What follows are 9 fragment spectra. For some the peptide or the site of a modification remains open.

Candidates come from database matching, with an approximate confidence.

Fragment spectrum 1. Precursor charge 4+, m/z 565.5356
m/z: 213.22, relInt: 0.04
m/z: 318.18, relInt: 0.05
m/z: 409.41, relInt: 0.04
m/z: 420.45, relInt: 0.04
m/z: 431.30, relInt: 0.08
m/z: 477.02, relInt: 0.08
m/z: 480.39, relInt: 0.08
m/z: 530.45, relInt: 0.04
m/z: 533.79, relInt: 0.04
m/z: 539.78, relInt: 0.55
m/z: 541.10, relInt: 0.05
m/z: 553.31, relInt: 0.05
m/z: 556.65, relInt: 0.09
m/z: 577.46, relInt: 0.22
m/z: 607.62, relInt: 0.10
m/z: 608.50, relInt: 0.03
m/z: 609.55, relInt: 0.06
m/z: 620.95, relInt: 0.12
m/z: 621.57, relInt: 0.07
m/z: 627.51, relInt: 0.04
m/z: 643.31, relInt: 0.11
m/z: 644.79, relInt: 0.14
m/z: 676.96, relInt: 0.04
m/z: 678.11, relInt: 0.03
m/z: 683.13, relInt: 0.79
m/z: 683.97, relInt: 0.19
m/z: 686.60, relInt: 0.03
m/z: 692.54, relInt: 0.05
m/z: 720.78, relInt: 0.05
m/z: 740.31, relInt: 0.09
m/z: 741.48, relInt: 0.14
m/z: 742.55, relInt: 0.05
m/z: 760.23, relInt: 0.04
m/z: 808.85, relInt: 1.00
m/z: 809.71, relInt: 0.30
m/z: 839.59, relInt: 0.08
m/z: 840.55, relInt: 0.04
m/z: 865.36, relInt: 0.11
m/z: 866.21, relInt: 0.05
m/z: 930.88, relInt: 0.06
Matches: {"VLDAMIPYYLHQFGNPHSR with an M+1 precursor": "85%", "VLDAMIPYYLHQFGN(+0.98)PHSR": "5%"}
Either deamidation, or the instrument picked a heavier isotope.
Calculated mass: 2257.1102 Da | Backbone bonds with an ion: 6 of 18 | Stretches of unproven order: V1-L2, Y8-R19
Fragment annotation for the first candidate:
m/z: 213.22, relInt: 0.04, id: b2
m/z: 318.18, relInt: 0.05, id: none
m/z: 409.41, relInt: 0.04, id: none
m/z: 420.45, relInt: 0.04, id: none
m/z: 431.30, relInt: 0.08, id: none
m/z: 477.02, relInt: 0.08, id: none
m/z: 480.39, relInt: 0.08, id: none
m/z: 530.45, relInt: 0.04, id: b5
m/z: 533.79, relInt: 0.04, id: none
m/z: 539.78, relInt: 0.55, id: none
m/z: 541.10, relInt: 0.05, id: none
m/z: 553.31, relInt: 0.05, id: none
m/z: 556.65, relInt: 0.09, id: none
m/z: 577.46, relInt: 0.22, id: y14³⁺
m/z: 607.62, relInt: 0.10, id: none
m/z: 608.50, relInt: 0.03, id: none
m/z: 609.55, relInt: 0.06, id: none
m/z: 620.95, relInt: 0.12, id: y15³⁺
m/z: 621.57, relInt: 0.07, id: none
m/z: 627.51, relInt: 0.04, id: none
m/z: 643.31, relInt: 0.11, id: b6
m/z: 644.79, relInt: 0.14, id: y16³⁺
m/z: 676.96, relInt: 0.04, id: none
m/z: 678.11, relInt: 0.03, id: none
m/z: 683.13, relInt: 0.79, id: y17³⁺
m/z: 683.97, relInt: 0.19, id: none
m/z: 686.60, relInt: 0.03, id: none
m/z: 692.54, relInt: 0.05, id: none
m/z: 720.78, relInt: 0.05, id: none
m/z: 740.31, relInt: 0.09, id: b7
m/z: 741.48, relInt: 0.14, id: none
m/z: 742.55, relInt: 0.05, id: none
m/z: 760.23, relInt: 0.04, id: none
m/z: 808.85, relInt: 1.00, id: y13²⁺
m/z: 809.71, relInt: 0.30, id: none
m/z: 839.59, relInt: 0.08, id: none
m/z: 840.55, relInt: 0.04, id: none
m/z: 865.36, relInt: 0.11, id: y14²⁺
m/z: 866.21, relInt: 0.05, id: none
m/z: 930.88, relInt: 0.06, id: none

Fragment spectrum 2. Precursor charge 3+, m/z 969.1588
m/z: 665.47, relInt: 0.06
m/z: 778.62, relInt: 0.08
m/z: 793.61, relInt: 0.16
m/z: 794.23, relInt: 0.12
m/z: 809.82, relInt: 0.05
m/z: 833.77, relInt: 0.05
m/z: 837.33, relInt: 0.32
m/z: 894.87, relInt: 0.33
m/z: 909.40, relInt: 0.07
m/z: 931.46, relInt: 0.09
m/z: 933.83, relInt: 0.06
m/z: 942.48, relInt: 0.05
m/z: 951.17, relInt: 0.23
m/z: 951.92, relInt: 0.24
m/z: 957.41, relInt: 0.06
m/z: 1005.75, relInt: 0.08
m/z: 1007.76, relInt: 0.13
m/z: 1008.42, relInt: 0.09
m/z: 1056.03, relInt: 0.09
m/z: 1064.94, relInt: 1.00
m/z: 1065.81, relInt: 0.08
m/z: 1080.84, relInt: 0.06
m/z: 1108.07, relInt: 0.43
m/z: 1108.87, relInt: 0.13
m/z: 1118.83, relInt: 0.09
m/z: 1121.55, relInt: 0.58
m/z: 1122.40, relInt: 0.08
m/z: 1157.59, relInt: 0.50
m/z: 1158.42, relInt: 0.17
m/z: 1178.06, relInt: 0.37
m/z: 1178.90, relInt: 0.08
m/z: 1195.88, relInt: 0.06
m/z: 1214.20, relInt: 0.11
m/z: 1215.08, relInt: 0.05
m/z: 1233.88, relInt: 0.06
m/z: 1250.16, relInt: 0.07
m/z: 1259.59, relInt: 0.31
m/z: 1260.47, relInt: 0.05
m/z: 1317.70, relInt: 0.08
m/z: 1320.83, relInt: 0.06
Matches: not identified

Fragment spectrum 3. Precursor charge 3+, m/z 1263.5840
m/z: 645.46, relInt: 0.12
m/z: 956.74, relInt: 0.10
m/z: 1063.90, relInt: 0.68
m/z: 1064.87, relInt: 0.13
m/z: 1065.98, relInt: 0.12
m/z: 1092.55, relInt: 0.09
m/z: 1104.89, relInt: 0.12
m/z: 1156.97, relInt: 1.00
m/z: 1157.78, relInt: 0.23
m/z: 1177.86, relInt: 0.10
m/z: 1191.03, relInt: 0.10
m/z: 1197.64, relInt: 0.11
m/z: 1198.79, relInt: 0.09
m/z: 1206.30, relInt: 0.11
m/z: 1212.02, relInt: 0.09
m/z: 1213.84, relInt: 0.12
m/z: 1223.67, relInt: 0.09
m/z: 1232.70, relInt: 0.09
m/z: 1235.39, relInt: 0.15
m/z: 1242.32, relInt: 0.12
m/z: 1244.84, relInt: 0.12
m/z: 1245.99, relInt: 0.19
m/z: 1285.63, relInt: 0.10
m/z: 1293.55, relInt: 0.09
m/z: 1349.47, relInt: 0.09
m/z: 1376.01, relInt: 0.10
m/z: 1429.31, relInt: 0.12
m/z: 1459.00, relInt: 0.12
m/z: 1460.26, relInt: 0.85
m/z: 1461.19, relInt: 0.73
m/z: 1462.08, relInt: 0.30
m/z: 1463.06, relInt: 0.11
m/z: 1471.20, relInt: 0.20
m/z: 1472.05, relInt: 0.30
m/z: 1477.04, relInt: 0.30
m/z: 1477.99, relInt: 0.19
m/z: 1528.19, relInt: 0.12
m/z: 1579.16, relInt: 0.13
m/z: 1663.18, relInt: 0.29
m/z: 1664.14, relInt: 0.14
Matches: no confident match

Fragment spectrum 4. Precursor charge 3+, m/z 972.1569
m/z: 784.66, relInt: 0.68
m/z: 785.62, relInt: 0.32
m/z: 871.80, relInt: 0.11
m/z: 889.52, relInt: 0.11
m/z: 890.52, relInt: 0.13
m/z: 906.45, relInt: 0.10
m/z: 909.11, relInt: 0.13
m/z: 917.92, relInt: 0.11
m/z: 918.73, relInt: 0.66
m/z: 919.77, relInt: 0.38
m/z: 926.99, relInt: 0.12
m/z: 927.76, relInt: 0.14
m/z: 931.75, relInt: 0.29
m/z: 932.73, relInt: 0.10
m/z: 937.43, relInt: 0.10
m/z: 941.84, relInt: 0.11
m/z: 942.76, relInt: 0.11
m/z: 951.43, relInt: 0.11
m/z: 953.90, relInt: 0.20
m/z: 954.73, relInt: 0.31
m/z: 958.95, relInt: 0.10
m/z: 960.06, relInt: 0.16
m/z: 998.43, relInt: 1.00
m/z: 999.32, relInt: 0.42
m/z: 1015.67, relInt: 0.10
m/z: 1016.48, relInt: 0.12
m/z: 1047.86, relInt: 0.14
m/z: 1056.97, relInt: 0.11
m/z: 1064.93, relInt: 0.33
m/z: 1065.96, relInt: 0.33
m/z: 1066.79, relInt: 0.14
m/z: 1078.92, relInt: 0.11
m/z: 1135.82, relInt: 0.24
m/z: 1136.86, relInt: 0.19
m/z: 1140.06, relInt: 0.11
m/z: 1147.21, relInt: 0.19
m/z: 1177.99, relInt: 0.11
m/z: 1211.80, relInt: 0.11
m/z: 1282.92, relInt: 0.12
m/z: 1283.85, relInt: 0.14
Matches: {"FDKDTVLVPQETAWFGFFPPNDLTK with an M+2 precursor": "90%"}
Calculated mass: 2911.4432 Da | Backbone bonds with an ion: 7 of 24 | Stretches of unproven order: F1-L7, Q10-W14, G16-F17, P19-K25
Fragment annotation:
m/z: 784.66, relInt: 0.68, id: y7
m/z: 785.62, relInt: 0.32, id: y7 13C
m/z: 871.80, relInt: 0.11, id: none
m/z: 889.52, relInt: 0.11, id: none
m/z: 890.52, relInt: 0.13, id: none
m/z: 906.45, relInt: 0.10, id: none
m/z: 909.11, relInt: 0.13, id: none
m/z: 917.92, relInt: 0.11, id: none
m/z: 918.73, relInt: 0.66, id: b8
m/z: 919.77, relInt: 0.38, id: b8 13C
m/z: 926.99, relInt: 0.12, id: none
m/z: 927.76, relInt: 0.14, id: none
m/z: 931.75, relInt: 0.29, id: y8
m/z: 932.73, relInt: 0.10, id: y8 13C
m/z: 937.43, relInt: 0.10, id: none
m/z: 941.84, relInt: 0.11, id: none
m/z: 942.76, relInt: 0.11, id: none
m/z: 951.43, relInt: 0.11, id: none
m/z: 953.90, relInt: 0.20, id: none
m/z: 954.73, relInt: 0.31, id: none
m/z: 958.95, relInt: 0.10, id: none
m/z: 960.06, relInt: 0.16, id: none
m/z: 998.43, relInt: 1.00, id: y17²⁺
m/z: 999.32, relInt: 0.42, id: none
m/z: 1015.67, relInt: 0.10, id: b9
m/z: 1016.48, relInt: 0.12, id: none
m/z: 1047.86, relInt: 0.14, id: y18²⁺
m/z: 1056.97, relInt: 0.11, id: none
m/z: 1064.93, relInt: 0.33, id: none
m/z: 1065.96, relInt: 0.33, id: none
m/z: 1066.79, relInt: 0.14, id: none
m/z: 1078.92, relInt: 0.11, id: none
m/z: 1135.82, relInt: 0.24, id: y10
m/z: 1136.86, relInt: 0.19, id: y10 13C
m/z: 1140.06, relInt: 0.11, id: none
m/z: 1147.21, relInt: 0.19, id: none
m/z: 1177.99, relInt: 0.11, id: none
m/z: 1211.80, relInt: 0.11, id: none
m/z: 1282.92, relInt: 0.12, id: y11
m/z: 1283.85, relInt: 0.14, id: none

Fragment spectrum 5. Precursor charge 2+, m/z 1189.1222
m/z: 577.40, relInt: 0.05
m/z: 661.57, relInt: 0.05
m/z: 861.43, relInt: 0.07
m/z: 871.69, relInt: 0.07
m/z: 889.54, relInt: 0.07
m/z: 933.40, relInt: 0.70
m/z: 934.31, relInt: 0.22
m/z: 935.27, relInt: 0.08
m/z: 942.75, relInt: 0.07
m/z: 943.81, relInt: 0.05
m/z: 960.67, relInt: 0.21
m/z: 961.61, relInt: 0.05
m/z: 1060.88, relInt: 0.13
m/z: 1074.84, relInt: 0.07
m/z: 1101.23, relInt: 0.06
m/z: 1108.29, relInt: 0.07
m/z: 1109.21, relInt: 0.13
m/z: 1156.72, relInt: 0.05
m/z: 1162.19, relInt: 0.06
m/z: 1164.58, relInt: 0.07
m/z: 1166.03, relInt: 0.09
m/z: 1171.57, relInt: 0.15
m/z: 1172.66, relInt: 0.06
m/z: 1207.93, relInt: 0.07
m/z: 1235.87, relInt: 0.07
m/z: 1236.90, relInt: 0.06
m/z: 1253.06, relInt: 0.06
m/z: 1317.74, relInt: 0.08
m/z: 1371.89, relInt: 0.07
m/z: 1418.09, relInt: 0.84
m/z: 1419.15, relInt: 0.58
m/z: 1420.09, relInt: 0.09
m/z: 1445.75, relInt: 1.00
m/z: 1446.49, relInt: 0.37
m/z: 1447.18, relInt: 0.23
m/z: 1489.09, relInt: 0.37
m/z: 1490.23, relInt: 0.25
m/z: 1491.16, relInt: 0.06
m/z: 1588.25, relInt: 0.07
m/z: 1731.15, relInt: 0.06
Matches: {"EVDVW(+31.99)EVAPLFADLLASTTIR": "35%", "none of these": "65%"}
Fragment annotation:
m/z: 577.40, relInt: 0.05, id: y5
m/z: 661.57, relInt: 0.05, id: b5
m/z: 861.43, relInt: 0.07, id: none
m/z: 871.69, relInt: 0.07, id: b7-H2O
m/z: 889.54, relInt: 0.07, id: b7
m/z: 933.40, relInt: 0.70, id: none
m/z: 934.31, relInt: 0.22, id: none
m/z: 935.27, relInt: 0.08, id: none
m/z: 942.75, relInt: 0.07, id: b8-H2O
m/z: 943.81, relInt: 0.05, id: none
m/z: 960.67, relInt: 0.21, id: b8
m/z: 961.61, relInt: 0.05, id: b8 13C
m/z: 1060.88, relInt: 0.13, id: y10
m/z: 1074.84, relInt: 0.07, id: none
m/z: 1101.23, relInt: 0.06, id: none
m/z: 1108.29, relInt: 0.07, id: none
m/z: 1109.21, relInt: 0.13, id: none
m/z: 1156.72, relInt: 0.05, id: none
m/z: 1162.19, relInt: 0.06, id: none
m/z: 1164.58, relInt: 0.07, id: none
m/z: 1166.03, relInt: 0.09, id: none
m/z: 1171.57, relInt: 0.15, id: none
m/z: 1172.66, relInt: 0.06, id: none
m/z: 1207.93, relInt: 0.07, id: y11
m/z: 1235.87, relInt: 0.07, id: none
m/z: 1236.90, relInt: 0.06, id: none
m/z: 1253.06, relInt: 0.06, id: none
m/z: 1317.74, relInt: 0.08, id: b11
m/z: 1371.89, relInt: 0.07, id: b12-NH3
m/z: 1418.09, relInt: 0.84, id: y13
m/z: 1419.15, relInt: 0.58, id: y13 13C
m/z: 1420.09, relInt: 0.09, id: none
m/z: 1445.75, relInt: 1.00, id: none
m/z: 1446.49, relInt: 0.37, id: none
m/z: 1447.18, relInt: 0.23, id: none
m/z: 1489.09, relInt: 0.37, id: y14
m/z: 1490.23, relInt: 0.25, id: y14 13C
m/z: 1491.16, relInt: 0.06, id: none
m/z: 1588.25, relInt: 0.07, id: y15
m/z: 1731.15, relInt: 0.06, id: none

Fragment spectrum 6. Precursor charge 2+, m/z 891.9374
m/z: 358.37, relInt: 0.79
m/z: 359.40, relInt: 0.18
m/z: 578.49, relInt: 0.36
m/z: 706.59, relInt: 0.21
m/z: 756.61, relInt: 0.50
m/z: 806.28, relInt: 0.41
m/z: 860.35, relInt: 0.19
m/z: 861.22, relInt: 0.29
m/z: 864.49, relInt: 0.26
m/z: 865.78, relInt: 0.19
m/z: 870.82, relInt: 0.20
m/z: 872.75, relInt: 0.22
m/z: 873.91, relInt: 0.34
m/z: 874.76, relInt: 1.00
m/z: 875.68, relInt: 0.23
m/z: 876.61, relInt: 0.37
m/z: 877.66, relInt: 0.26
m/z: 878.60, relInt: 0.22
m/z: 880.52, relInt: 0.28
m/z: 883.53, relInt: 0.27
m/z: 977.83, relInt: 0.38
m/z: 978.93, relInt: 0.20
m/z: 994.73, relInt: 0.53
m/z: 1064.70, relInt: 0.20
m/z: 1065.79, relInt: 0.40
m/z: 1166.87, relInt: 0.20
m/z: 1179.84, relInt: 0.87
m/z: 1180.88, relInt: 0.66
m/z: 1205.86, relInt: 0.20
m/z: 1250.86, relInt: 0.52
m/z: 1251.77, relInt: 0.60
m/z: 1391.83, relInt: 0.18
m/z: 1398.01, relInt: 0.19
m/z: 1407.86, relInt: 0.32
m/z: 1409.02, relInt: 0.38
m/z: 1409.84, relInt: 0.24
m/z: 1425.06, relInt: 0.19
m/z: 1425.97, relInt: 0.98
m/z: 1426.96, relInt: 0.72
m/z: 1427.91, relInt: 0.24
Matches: {"TAVNFAN(+0.98)STGLQGYPGGK": "70%", "TAVNFANSTGLQ(+0.98)GYPGGK": "15%", "none of these": "15%"}
Too few site-determining ions to place the modification firmly.
Protein's organism: Selaginella moellendorffii
Fragment annotation for the first candidate:
m/z: 358.37, relInt: 0.79, id: y4
m/z: 359.40, relInt: 0.18, id: y4 13C
m/z: 578.49, relInt: 0.36, id: y6
m/z: 706.59, relInt: 0.21, id: y7
m/z: 756.61, relInt: 0.50, id: y15²⁺
m/z: 806.28, relInt: 0.41, id: y16²⁺
m/z: 860.35, relInt: 0.19, id: none
m/z: 861.22, relInt: 0.29, id: none
m/z: 864.49, relInt: 0.26, id: none
m/z: 865.78, relInt: 0.19, id: none
m/z: 870.82, relInt: 0.20, id: none
m/z: 872.75, relInt: 0.22, id: none
m/z: 873.91, relInt: 0.34, id: none
m/z: 874.76, relInt: 1.00, id: none
m/z: 875.68, relInt: 0.23, id: none
m/z: 876.61, relInt: 0.37, id: y9
m/z: 877.66, relInt: 0.26, id: y9 13C
m/z: 878.60, relInt: 0.22, id: none
m/z: 880.52, relInt: 0.28, id: none
m/z: 883.53, relInt: 0.27, id: none
m/z: 977.83, relInt: 0.38, id: y10
m/z: 978.93, relInt: 0.20, id: y10 13C
m/z: 994.73, relInt: 0.53, id: none
m/z: 1064.70, relInt: 0.20, id: y11
m/z: 1065.79, relInt: 0.40, id: none
m/z: 1166.87, relInt: 0.20, id: none
m/z: 1179.84, relInt: 0.87, id: y12
m/z: 1180.88, relInt: 0.66, id: y12 13C
m/z: 1205.86, relInt: 0.20, id: b12
m/z: 1250.86, relInt: 0.52, id: y13
m/z: 1251.77, relInt: 0.60, id: none
m/z: 1391.83, relInt: 0.18, id: none
m/z: 1398.01, relInt: 0.19, id: y14
m/z: 1407.86, relInt: 0.32, id: b14-H2O
m/z: 1409.02, relInt: 0.38, id: none
m/z: 1409.84, relInt: 0.24, id: none
m/z: 1425.06, relInt: 0.19, id: none
m/z: 1425.97, relInt: 0.98, id: b14
m/z: 1426.96, relInt: 0.72, id: b14 13C
m/z: 1427.91, relInt: 0.24, id: none

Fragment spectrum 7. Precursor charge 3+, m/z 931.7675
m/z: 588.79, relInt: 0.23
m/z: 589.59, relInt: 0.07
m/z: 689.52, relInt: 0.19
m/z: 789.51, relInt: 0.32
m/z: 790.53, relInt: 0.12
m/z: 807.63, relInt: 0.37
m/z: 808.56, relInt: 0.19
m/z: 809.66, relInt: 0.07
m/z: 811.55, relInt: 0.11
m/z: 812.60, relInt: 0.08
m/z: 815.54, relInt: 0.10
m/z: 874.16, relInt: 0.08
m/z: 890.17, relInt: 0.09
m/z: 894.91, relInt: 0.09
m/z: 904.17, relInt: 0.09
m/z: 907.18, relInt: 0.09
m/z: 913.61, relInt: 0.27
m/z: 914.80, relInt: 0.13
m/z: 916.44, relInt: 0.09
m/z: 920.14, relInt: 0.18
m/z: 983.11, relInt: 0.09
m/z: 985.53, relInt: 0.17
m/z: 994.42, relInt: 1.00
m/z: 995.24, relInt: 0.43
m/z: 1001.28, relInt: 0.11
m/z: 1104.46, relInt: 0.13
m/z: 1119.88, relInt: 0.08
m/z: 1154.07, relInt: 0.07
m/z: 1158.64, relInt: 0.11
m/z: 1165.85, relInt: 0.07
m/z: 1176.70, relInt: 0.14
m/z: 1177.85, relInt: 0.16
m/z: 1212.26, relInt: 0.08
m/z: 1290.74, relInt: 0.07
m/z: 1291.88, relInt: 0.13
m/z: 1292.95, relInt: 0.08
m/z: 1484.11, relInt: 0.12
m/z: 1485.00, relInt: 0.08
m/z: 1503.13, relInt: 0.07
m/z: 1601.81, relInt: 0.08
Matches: {"LTGTDVGYPGGFW(+3.99)FDPFGWGTASPEK": "35%", "none of these": "65%"}
Fragment annotation:
m/z: 588.79, relInt: 0.23, id: none
m/z: 589.59, relInt: 0.07, id: none
m/z: 689.52, relInt: 0.19, id: y7
m/z: 789.51, relInt: 0.32, id: b8-H2O
m/z: 790.53, relInt: 0.12, id: b8-H2O 13C
m/z: 807.63, relInt: 0.37, id: b8
m/z: 808.56, relInt: 0.19, id: b8 13C
m/z: 809.66, relInt: 0.07, id: none
m/z: 811.55, relInt: 0.11, id: none
m/z: 812.60, relInt: 0.08, id: none
m/z: 815.54, relInt: 0.10, id: none
m/z: 874.16, relInt: 0.08, id: none
m/z: 890.17, relInt: 0.09, id: none
m/z: 894.91, relInt: 0.09, id: none
m/z: 904.17, relInt: 0.09, id: none
m/z: 907.18, relInt: 0.09, id: none
m/z: 913.61, relInt: 0.27, id: none
m/z: 914.80, relInt: 0.13, id: none
m/z: 916.44, relInt: 0.09, id: none
m/z: 920.14, relInt: 0.18, id: none
m/z: 983.11, relInt: 0.09, id: none
m/z: 985.53, relInt: 0.17, id: none
m/z: 994.42, relInt: 1.00, id: y18²⁺
m/z: 995.24, relInt: 0.43, id: none
m/z: 1001.28, relInt: 0.11, id: none
m/z: 1104.46, relInt: 0.13, id: y20²⁺
m/z: 1119.88, relInt: 0.08, id: none
m/z: 1154.07, relInt: 0.07, id: none
m/z: 1158.64, relInt: 0.11, id: y11-H2O or b22-H2O²⁺
m/z: 1165.85, relInt: 0.07, id: b12
m/z: 1176.70, relInt: 0.14, id: y11
m/z: 1177.85, relInt: 0.16, id: none
m/z: 1212.26, relInt: 0.08, id: none
m/z: 1290.74, relInt: 0.07, id: none
m/z: 1291.88, relInt: 0.13, id: y12
m/z: 1292.95, relInt: 0.08, id: y12 13C
m/z: 1484.11, relInt: 0.12, id: none
m/z: 1485.00, relInt: 0.08, id: none
m/z: 1503.13, relInt: 0.07, id: none
m/z: 1601.81, relInt: 0.08, id: none

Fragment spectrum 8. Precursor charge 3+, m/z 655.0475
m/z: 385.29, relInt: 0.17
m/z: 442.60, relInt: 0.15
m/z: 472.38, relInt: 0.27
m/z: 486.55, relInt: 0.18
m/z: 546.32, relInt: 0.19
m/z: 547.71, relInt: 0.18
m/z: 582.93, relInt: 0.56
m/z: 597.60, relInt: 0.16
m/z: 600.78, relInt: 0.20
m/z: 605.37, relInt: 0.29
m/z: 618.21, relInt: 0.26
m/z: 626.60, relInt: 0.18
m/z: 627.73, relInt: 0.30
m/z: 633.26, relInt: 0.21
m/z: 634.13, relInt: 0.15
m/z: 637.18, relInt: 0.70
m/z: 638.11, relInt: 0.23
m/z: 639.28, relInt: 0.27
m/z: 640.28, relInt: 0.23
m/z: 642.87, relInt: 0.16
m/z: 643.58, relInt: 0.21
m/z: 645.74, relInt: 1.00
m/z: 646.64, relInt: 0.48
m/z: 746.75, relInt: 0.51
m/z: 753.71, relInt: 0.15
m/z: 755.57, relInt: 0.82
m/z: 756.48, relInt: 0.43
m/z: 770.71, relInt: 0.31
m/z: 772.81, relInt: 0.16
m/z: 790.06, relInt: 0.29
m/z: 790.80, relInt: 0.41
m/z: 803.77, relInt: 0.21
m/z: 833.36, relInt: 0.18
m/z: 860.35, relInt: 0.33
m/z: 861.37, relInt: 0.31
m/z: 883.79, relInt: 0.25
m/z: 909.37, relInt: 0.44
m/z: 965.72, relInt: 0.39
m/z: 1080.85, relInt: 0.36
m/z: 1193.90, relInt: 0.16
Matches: {"RIN(+0.98)GVDVPLDIIGKPLDK": "85%", "none of these": "15%"}
Calculated mass: 1962.1150 Da | Backbone bonds with an ion: 7 of 17 | Stretches of unproven order: R1-N3, G4-V7, P8-L9, I12-K14, P15-D17
Fragment annotation:
m/z: 385.29, relInt: 0.17, id: b3
m/z: 442.60, relInt: 0.15, id: b4 or y8²⁺
m/z: 472.38, relInt: 0.27, id: y4
m/z: 486.55, relInt: 0.18, id: none
m/z: 546.32, relInt: 0.19, id: none
m/z: 547.71, relInt: 0.18, id: y10-H2O²⁺
m/z: 582.93, relInt: 0.56, id: none
m/z: 597.60, relInt: 0.16, id: b11²⁺
m/z: 600.78, relInt: 0.20, id: y5 or b17-H2O³⁺
m/z: 605.37, relInt: 0.29, id: none
m/z: 618.21, relInt: 0.26, id: none
m/z: 626.60, relInt: 0.18, id: none
m/z: 627.73, relInt: 0.30, id: none
m/z: 633.26, relInt: 0.21, id: none
m/z: 634.13, relInt: 0.15, id: none
m/z: 637.18, relInt: 0.70, id: none
m/z: 638.11, relInt: 0.23, id: none
m/z: 639.28, relInt: 0.27, id: none
m/z: 640.28, relInt: 0.23, id: none
m/z: 642.87, relInt: 0.16, id: none
m/z: 643.58, relInt: 0.21, id: none
m/z: 645.74, relInt: 1.00, id: none
m/z: 646.64, relInt: 0.48, id: none
m/z: 746.75, relInt: 0.51, id: b14²⁺
m/z: 753.71, relInt: 0.15, id: y7-NH3
m/z: 755.57, relInt: 0.82, id: b7
m/z: 756.48, relInt: 0.43, id: b7 13C
m/z: 770.71, relInt: 0.31, id: y7
m/z: 772.81, relInt: 0.16, id: none
m/z: 790.06, relInt: 0.29, id: y15²⁺
m/z: 790.80, relInt: 0.41, id: none
m/z: 803.77, relInt: 0.21, id: none
m/z: 833.36, relInt: 0.18, id: none
m/z: 860.35, relInt: 0.33, id: none
m/z: 861.37, relInt: 0.31, id: none
m/z: 883.79, relInt: 0.25, id: y8
m/z: 909.37, relInt: 0.44, id: b17²⁺
m/z: 965.72, relInt: 0.39, id: b9
m/z: 1080.85, relInt: 0.36, id: b10
m/z: 1193.90, relInt: 0.16, id: b11

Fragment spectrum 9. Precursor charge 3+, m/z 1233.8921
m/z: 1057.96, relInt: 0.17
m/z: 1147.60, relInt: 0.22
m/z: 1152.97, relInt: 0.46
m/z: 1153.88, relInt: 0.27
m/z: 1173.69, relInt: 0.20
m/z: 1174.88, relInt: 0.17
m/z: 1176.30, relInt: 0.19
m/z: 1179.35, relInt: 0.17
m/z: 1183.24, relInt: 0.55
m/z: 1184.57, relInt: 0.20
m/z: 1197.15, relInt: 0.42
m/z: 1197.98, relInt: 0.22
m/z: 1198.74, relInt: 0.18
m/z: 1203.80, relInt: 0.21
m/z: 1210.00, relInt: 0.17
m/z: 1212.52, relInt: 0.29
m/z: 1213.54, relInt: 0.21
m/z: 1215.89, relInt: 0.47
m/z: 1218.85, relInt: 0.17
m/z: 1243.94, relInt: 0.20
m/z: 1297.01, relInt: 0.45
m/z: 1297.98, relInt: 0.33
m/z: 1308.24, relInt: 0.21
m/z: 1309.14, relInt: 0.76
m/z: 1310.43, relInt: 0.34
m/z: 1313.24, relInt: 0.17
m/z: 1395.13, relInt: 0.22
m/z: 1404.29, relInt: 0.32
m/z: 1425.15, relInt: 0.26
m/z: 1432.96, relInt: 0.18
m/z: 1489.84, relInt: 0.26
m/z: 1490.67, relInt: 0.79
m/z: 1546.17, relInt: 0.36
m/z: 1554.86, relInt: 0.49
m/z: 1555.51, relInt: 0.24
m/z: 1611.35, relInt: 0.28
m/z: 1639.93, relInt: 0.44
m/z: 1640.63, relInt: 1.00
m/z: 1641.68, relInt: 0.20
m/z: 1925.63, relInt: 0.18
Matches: {"MEFALEGDDVISSWDEVNETFDSMGLHEN(+0.98)LLR": "25%", "MEFALEGDDVISSWDEVN(+0.98)ETFDSMGLHENLLR": "15%", "none of these": "60%"}
Too few site-determining ions to place the modification firmly.
Fragment annotation for the first candidate:
m/z: 1057.96, relInt: 0.17, id: none
m/z: 1147.60, relInt: 0.22, id: none
m/z: 1152.97, relInt: 0.46, id: none
m/z: 1153.88, relInt: 0.27, id: none
m/z: 1173.69, relInt: 0.20, id: none
m/z: 1174.88, relInt: 0.17, id: none
m/z: 1176.30, relInt: 0.19, id: none
m/z: 1179.35, relInt: 0.17, id: none
m/z: 1183.24, relInt: 0.55, id: none
m/z: 1184.57, relInt: 0.20, id: none
m/z: 1197.15, relInt: 0.42, id: y20²⁺
m/z: 1197.98, relInt: 0.22, id: none
m/z: 1198.74, relInt: 0.18, id: none
m/z: 1203.80, relInt: 0.21, id: none
m/z: 1210.00, relInt: 0.17, id: none
m/z: 1212.52, relInt: 0.29, id: none
m/z: 1213.54, relInt: 0.21, id: none
m/z: 1215.89, relInt: 0.47, id: none
m/z: 1218.85, relInt: 0.17, id: none
m/z: 1243.94, relInt: 0.20, id: none
m/z: 1297.01, relInt: 0.45, id: y22²⁺
m/z: 1297.98, relInt: 0.33, id: none
m/z: 1308.24, relInt: 0.21, id: none
m/z: 1309.14, relInt: 0.76, id: b23²⁺
m/z: 1310.43, relInt: 0.34, id: none
m/z: 1313.24, relInt: 0.17, id: none
m/z: 1395.13, relInt: 0.22, id: none
m/z: 1404.29, relInt: 0.32, id: y24²⁺
m/z: 1425.15, relInt: 0.26, id: none
m/z: 1432.96, relInt: 0.18, id: none
m/z: 1489.84, relInt: 0.26, id: none
m/z: 1490.67, relInt: 0.79, id: y26²⁺
m/z: 1546.17, relInt: 0.36, id: none
m/z: 1554.86, relInt: 0.49, id: y27²⁺
m/z: 1555.51, relInt: 0.24, id: none
m/z: 1611.35, relInt: 0.28, id: y28²⁺
m/z: 1639.93, relInt: 0.44, id: none
m/z: 1640.63, relInt: 1.00, id: none
m/z: 1641.68, relInt: 0.20, id: none
m/z: 1925.63, relInt: 0.18, id: none

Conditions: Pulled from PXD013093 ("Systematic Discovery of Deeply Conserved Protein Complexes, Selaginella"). Taxonomy: Selaginella moellendorffii. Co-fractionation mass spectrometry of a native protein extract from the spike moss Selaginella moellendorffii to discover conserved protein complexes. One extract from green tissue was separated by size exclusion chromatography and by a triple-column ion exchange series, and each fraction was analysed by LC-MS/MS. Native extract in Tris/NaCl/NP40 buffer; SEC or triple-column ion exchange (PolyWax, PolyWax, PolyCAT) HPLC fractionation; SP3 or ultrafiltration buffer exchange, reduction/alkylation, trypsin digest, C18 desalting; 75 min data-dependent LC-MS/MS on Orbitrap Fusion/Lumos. Digestion: trypsin. Instrument of acquisition: Orbitrap Fusion Lumos. Low-resolution MS/MS; allow 0.5 m/z on fragment masses.